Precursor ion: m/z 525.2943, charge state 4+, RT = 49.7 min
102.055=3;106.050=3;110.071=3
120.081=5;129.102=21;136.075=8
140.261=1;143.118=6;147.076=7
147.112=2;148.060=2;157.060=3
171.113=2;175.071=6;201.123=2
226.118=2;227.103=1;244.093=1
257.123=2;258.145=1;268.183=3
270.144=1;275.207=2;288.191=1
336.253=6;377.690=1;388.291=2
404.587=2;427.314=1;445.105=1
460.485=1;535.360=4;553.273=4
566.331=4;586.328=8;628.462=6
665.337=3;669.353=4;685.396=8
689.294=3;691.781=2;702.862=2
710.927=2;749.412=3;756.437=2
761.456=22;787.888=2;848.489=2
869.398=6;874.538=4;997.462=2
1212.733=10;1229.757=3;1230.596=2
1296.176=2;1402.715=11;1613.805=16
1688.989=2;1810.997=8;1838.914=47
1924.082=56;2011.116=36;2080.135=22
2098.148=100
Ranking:
1. SSLDHLTDQKVLPEFIKK, probability 99%
Mods: none; Formula: C95H156N24O29; Theoretical neutral mass: 2097.1470 Da; Precursor mass error: +0.5 ppm; Matched intensity: 61%; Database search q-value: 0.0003; Protein's organism: Bos taurus; Observed mass: 2097.148 Da; Residues the ladder does not order: H5-T7, K10-V11, P13-E14
Annotation:
147.112  y1+
275.207  y2+
388.291  y3+
535.360  y4+
268.183  y4++
761.456  y6+
874.538  y7+
1229.757  y10+
848.489  y14++
1810.997  y15+
1924.082  y16+
2011.116  y17+
175.071  b2+
377.690  b7++
869.398  b8+
997.462  b9+
669.353  b12++
129.102  y1-H2O+
1212.733  y10-NH3+
157.060  b2-H2O+
270.144  b3-H2O+
147.076  a2+
2098.148  parent+
102.055  immonium E
110.071  immonium H
120.081  immonium F

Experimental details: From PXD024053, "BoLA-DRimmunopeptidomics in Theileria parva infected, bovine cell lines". Sample species: Bos taurus. The peptides were not produced by a protease digestion step.